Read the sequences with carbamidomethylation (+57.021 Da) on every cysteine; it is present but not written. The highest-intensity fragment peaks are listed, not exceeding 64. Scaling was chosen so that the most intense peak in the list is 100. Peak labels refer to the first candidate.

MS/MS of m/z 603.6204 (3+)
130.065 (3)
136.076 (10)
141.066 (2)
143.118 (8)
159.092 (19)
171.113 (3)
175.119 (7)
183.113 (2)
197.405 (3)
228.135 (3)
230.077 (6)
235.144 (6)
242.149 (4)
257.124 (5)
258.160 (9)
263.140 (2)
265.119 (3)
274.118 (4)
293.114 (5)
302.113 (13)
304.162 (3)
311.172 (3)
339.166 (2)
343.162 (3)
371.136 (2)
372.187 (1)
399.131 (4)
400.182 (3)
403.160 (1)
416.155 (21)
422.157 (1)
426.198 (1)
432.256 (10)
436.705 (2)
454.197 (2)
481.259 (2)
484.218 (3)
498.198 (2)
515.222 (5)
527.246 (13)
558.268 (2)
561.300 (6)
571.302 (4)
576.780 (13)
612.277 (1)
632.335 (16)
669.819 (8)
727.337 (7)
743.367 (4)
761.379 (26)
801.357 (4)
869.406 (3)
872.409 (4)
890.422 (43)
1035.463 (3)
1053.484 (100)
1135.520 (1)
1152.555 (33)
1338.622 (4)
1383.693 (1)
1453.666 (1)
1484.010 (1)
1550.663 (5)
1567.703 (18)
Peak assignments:
mz,ion
1053.484,y(8)
890.422,y(7)
1152.555,y(9)
761.379,y(6)
416.155,internal-NDW
159.092,imm(W)
1567.703,y(12)
632.335,y(5)
527.246,y(8) 2+
302.113,internal-DW
576.780,y(9) 2+
432.256,y(3)
136.076,imm(Y)
669.819,y(10) 2+
143.118,internal-GL-CO
175.119,y(1)
727.337,y(11) 2+
561.300,y(4)
235.144,internal-VY-CO
230.077,internal-ND
515.222,internal-NDWV
293.114,internal-YE
1550.663,y(12)-NH3
274.118,internal-DW-CO
1338.622,y(10)
242.149,b(3)
872.409,y(7)-H2O
743.367,y(6)-H2O
1035.463,y(8)-H2O
304.162,y(2)
343.162,internal-LND
228.135,internal-LN
869.406,y(14) 2+
265.119,internal-YE-CO
171.113,internal-GL
400.182,internal-GLND
339.166,b(4)-NH3
263.140,internal-VY
454.197,b(5)-NH3
436.705,y(7)-H2O 2+
422.157,internal-YEE
1135.520,y(9)-NH3
372.187,y(6)-H2O 2+
1453.666,y(11)
Call: AGLNDWVYEEAEKER - 99%
PTMs: none; Error: +0.9 ppm; Share of listed intensity explained: 89%; Bonds covered: 13 of 14; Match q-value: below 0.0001; Source protein: Protein PBDC1 homolog (SMACR_08614, A0A8S8ZHK7); Residues: 140-154; Protein's organism: Sordaria macrospora; Order not shown by the fragments: G2-L3

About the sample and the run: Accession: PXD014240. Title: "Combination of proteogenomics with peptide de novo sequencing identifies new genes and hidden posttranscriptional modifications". Species: Sordaria macrospora. The sample: strain: R19027 (wild type); genotype: wild type; genome: PRJNA391581; material: mycelium; time: 7 days; medium: BMM liquid medium; method: trypsin digestion, pH 8. Digestion was done with trypsin.